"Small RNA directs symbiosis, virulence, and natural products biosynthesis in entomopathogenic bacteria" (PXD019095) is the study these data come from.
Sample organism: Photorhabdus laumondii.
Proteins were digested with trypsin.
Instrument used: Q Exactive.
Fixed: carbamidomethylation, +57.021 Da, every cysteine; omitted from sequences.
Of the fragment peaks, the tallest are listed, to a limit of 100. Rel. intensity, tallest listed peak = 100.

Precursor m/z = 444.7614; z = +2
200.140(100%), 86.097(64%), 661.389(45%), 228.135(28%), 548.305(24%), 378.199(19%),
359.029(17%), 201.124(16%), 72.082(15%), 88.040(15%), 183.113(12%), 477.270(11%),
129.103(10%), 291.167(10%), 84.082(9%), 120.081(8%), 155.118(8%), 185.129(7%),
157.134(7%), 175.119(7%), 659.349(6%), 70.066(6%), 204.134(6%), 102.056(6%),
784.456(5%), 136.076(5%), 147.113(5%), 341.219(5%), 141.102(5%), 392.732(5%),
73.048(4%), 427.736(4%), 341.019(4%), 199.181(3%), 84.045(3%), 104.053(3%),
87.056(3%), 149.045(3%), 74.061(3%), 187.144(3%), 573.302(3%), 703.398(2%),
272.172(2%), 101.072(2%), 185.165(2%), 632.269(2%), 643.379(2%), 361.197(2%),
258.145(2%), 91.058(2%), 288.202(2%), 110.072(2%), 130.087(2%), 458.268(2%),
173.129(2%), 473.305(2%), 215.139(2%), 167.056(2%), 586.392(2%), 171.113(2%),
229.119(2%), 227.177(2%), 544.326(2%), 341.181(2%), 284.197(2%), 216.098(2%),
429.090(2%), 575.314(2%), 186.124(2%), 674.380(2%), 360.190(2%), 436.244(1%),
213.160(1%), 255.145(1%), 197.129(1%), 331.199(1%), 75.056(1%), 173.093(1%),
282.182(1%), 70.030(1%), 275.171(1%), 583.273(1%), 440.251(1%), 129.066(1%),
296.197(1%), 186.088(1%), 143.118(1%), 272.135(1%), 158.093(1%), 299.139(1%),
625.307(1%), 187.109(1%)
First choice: NILAVSSGK
Confidence in the match: 0.99
Chemical formula: C38H69N11O13
Monoisotopic mass: 887.5076 Da
Mass error: +0.7 ppm
Share of listed intensity explained: 65%
From protein: Iron-sulfur cluster carrier protein (apbC, A0A6L9JHI3)
Location: 109-117
Species: Photorhabdus laumondii
Measured neutral mass: 887.508 Da
Matched peaks:
| m/z | ion |
|---|---|
| 72.082 | imm. V |
| 84.082 | imm. K-NH3 |
| 86.097 | imm. L/I |
| 87.056 | a1 |
| 129.103 | y1-H2O |
| 130.087 | y1-NH3 |
| 143.118 | AV-CO internal |
| 147.113 | y1 |
| 157.134 | LA-CO internal |
| 171.113 | AV internal |
| 185.129 | LA internal |
| 186.124 | y2-H2O |
| 187.109 | y2-NH3 |
| 199.181 | IL-CO internal |
| 200.140 | a2 |
| 204.134 | y2 |
| 227.177 | IL internal |
| 228.135 | b2 |
| 258.145 | AVS internal |
| 284.197 | LAV internal |
| 291.167 | y3 |
| 331.199 | y7(2+) |
| 341.219 | b3 |
| 360.190 | y4-H2O |
| 378.199 | y4 |
| 436.244 | precursor-NH3(2+) |
| 477.270 | y5 |
| 548.305 | y6 |
| 643.379 | y7-H2O |
| 661.389 | y7 |